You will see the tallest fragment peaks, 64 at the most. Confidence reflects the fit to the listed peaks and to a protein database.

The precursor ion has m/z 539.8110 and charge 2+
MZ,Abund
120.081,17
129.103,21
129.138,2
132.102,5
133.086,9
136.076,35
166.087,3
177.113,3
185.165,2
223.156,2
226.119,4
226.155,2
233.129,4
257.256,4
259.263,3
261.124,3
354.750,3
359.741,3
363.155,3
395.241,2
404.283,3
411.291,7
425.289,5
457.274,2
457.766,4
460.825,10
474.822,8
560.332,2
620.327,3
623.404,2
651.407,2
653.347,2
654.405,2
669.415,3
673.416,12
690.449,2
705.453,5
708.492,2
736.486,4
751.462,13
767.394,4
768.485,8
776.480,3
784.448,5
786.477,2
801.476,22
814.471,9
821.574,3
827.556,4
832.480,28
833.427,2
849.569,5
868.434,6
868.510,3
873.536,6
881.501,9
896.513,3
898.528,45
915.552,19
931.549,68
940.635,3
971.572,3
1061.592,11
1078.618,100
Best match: YPQLRRVF - 0.99
Modified residues: none
Elemental formula: C51H79N15O11
Precursor mass error: -0.8 ppm
Matched intensity: 48%
Bond coverage: 5 of 7
Protein match: Annexin A1 (ANXA1, P04083)
Position in protein: 230-237
Organism: Homo sapiens
Observed mass: 1077.607 Da
Stretches of unproven order: L4-R6
Fragment ions: {"120.081": "F immonium", "136.076": "Y immonium", "166.087": "y1", "233.129": "a2", "261.124": "b2", "457.274": "b7++", "560.332": "y4-NH3", "651.407": "int PQLRR", "673.416": "y5-NH3", "690.449": "y5", "786.477": "a6", "801.476": "y6-NH3", "814.471": "b6", "896.513": "b7-NH3", "898.528": "y7-NH3", "915.552": "y7", "1078.618": "parent"}

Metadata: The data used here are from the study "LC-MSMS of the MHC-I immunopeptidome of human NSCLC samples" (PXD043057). Organism of origin: Homo sapiens. The sample: material: lung tumor tissue; clinical group: non-small cell lung carcinoma; extract: MHC class I immunoprecipitation (W6/32), eluted peptides. The spectra come from peptides that were not subjected to protease digestion. Recorded on orbitrap.